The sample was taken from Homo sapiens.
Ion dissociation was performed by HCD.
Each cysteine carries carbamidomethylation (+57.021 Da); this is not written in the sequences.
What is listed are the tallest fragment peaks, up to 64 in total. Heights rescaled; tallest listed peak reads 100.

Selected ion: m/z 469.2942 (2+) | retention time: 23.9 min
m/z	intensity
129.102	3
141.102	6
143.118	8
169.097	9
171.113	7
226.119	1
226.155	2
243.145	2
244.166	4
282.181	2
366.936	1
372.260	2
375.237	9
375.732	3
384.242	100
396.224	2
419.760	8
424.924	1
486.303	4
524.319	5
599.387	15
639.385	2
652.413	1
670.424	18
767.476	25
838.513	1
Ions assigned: 244.166 [y2 +PK] | 372.260 [y3 +K] | 486.303 [y4 +N] | 599.387 [y5 +L] | 670.424 [y6 +A] | 767.476 [y7 +P] | 384.242 [y7^2+] | 838.513 [y8 +A] | 419.760 [y8^2+] | 171.113 [b2 +VA] | 129.102 [y1-18] | 226.155 [y2-18] | 375.732 [y7-17^2+] | 143.118 [a2] | 141.102 [int(AP-28)] | 169.097 [int(AP)] | 243.145 [int(NK)] | 282.181 [int(PAL)] | 396.224 [int(PALN)] | 524.319 [int(PALNK)]
Peptide: VAPALNKPK (secure, 99%)
Mods: none
Chemical formula: C43H76N12O11
Calculated mass: 936.5757 Da
Share of listed intensity explained: 94%
Bond coverage: 7 of 8
Protein's organism: Homo sapiens
Measured neutral mass: 936.574 Da